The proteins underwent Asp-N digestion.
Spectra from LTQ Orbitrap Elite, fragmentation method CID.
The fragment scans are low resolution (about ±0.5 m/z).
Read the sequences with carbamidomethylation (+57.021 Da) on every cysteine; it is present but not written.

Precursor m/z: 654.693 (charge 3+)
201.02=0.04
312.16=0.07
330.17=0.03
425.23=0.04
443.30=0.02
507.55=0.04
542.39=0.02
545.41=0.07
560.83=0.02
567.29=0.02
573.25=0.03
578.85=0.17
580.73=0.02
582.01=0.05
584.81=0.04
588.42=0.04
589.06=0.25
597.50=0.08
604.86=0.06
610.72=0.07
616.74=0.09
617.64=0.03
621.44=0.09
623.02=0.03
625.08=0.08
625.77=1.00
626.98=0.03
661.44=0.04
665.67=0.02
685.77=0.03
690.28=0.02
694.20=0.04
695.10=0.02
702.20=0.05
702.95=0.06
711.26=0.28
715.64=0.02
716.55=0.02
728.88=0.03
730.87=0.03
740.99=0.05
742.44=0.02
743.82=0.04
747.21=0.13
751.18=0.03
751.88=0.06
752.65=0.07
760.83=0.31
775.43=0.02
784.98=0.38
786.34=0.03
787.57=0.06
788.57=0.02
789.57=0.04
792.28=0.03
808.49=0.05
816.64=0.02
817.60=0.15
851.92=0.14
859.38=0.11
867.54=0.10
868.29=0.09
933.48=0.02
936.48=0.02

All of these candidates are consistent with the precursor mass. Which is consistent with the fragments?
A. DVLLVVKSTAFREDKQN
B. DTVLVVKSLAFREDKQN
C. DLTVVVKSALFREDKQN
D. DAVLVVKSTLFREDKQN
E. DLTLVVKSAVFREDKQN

Option E: DLTLVVKSAVFREDKQN.

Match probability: 0.99
Assignments: {"760.83": "y13^2", "711.26": "y12^2", "851.92": "b15^2", "867.54": "y15^2", "616.74": "y16^3", "425.23": "b4-H2O", "661.44": "y11^2", "330.17": "b3", "542.39": "b5", "443.30": "b4", "936.48": "y7"}